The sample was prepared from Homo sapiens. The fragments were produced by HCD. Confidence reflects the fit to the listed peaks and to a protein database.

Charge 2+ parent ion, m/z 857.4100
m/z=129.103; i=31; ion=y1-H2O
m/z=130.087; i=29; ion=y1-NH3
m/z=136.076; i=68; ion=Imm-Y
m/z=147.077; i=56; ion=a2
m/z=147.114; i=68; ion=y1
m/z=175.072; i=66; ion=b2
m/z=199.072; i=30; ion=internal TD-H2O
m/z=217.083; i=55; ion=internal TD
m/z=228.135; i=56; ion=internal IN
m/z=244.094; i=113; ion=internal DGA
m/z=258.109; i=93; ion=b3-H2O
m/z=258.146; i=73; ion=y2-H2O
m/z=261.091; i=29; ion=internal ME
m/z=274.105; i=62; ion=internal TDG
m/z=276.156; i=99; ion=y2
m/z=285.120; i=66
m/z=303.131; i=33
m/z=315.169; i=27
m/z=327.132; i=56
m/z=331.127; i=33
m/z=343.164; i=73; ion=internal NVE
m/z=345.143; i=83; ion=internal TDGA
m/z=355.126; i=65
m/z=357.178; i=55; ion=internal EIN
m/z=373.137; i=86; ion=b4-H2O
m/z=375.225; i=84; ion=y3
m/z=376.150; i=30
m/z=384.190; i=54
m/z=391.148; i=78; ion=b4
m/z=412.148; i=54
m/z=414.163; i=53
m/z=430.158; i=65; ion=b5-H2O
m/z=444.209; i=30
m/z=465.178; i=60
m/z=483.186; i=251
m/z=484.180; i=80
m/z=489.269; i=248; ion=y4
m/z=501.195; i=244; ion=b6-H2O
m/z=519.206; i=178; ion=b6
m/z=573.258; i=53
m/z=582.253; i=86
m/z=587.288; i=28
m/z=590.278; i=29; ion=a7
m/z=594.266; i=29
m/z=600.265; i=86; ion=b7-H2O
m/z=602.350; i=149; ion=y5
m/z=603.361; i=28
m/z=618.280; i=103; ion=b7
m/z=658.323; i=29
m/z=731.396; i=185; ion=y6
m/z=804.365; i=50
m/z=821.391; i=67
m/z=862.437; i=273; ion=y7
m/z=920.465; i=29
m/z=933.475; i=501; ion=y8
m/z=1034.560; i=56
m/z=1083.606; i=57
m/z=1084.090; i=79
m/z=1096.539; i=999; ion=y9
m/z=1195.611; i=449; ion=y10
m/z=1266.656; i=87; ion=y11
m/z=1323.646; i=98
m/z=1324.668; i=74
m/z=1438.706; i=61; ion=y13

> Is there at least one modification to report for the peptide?
No modifications to list.

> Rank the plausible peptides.
SSTDGAVYAMEINVEK [firm, 99%]

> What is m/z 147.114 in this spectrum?
m/z 147.114 is y1: the last residue (K), charge 1+.

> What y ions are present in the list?
y1, y2, y3, y4, y5, y6, y7, y8, y9, y10, y11 and y13.

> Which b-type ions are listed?
b2, b4, b6 and b7.